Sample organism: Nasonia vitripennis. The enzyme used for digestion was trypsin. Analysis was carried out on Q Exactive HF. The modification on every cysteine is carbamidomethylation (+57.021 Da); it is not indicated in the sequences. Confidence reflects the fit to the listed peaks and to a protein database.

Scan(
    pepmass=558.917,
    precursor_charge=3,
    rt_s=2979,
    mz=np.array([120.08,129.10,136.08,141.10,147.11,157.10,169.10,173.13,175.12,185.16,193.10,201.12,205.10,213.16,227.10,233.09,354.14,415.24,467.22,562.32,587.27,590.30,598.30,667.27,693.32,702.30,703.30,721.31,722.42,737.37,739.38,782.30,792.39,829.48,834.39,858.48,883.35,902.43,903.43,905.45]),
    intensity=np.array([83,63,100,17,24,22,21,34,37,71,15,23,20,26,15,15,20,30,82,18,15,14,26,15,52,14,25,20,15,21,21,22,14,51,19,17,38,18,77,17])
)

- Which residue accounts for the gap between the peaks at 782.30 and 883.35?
  For a gap of 101.05, the match is threonine (T), with residue mass 101.05.

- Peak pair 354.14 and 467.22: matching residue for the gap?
  The match is leucine or isoleucine (L/I): gap 113.08, residue mass 113.08.

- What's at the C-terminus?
  Lysine [K].

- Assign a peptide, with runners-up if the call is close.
  1. HSEIPEVTDEMMEK | 99%

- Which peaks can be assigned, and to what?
  129.10 -> y1-H2O; 147.11 -> y1; 354.14 -> b3; 467.22 -> b4; 667.27 -> y5; 693.32 -> b6; 782.30 -> y6; 792.39 -> b7; 883.35 -> y7

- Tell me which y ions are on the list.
  y1, y5, y6 and y7.

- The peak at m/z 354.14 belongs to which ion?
  The m/z 354.14 peak is b3, meaning the first 3 residues (HSE), charge 1+.

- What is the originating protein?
  Thioredoxin domain-containing protein (100118209, A0A7M7H2L4), residues 620 to 633.

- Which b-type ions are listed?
  b3, b4, b6 and b7.